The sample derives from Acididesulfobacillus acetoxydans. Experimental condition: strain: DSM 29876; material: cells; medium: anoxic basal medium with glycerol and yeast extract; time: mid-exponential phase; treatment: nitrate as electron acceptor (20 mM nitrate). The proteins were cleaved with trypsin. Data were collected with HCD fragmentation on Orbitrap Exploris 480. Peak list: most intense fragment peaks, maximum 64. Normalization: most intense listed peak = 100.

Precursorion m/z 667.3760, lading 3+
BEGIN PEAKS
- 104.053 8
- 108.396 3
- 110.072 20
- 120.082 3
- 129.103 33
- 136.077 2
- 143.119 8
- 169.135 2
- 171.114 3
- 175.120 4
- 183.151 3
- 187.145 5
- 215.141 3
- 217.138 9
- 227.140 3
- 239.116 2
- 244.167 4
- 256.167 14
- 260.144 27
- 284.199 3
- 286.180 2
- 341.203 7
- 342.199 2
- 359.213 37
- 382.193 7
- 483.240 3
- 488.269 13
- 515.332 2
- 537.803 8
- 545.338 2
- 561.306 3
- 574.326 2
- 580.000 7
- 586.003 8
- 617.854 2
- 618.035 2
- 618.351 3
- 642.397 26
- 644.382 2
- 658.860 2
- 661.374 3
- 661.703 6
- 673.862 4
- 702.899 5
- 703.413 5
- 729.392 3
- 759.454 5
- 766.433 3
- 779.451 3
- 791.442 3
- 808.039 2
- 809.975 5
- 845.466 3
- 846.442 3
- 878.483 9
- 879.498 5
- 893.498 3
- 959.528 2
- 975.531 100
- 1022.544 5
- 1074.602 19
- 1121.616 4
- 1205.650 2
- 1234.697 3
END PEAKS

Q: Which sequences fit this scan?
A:
1. MLHTLAVLVENHPGVLTR | 99%

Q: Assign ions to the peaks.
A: 642.397 y(6)+; 110.072 imm(H); 878.483 y(16)++; 217.138 a(2)+; 586.003 y(16)+++; 104.053 imm(M); 382.193 b(3)+; 661.703 parent-NH3+++; 809.975 y(15)++; 702.899 y(13)++; 759.454 y(14)++; 1022.544 y(9)+; 879.498 b(8)+; 1121.616 y(10)+; 175.120 y(1)+; 766.433 b(7)+; 893.498 y(8)+; 661.374 parent-H2O+++; 284.199 int. LAV; 483.240 b(4)+; 618.351 y(11)++ M+1; 1234.697 y(11)+; 779.451 y(7)+; 561.306 y(10)++; 617.854 y(11)++; 658.860 y(12)-NH3++; 545.338 y(5)+; 286.180 int. TLA
Probable co-eluting peptide: MKVPSFELQVR, charge 2, m/z 667.37; its peaks: 260.144 b(2)+; 359.213 b(3)+; 515.332 y(4)+; 791.442 y(6)+; 975.531 y(8)+; 1074.602 y(9)+